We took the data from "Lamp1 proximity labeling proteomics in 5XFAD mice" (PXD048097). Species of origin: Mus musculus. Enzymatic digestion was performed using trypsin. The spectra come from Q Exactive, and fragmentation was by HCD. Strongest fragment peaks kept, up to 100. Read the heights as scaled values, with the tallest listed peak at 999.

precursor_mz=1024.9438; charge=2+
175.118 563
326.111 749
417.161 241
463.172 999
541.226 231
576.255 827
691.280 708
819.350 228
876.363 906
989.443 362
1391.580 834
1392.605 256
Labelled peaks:
175.118 y1
326.111 y2
463.172 y3
576.255 y4
691.280 y5
819.350 y7
876.363 y8
989.443 y9
1391.580 y13
541.226 b6-H2O
417.161 internal TGEE
Best hit: AATGEEVSAEDLGGADLHC[+47.9847]R - 40%
Observed mass: 2047.873 Da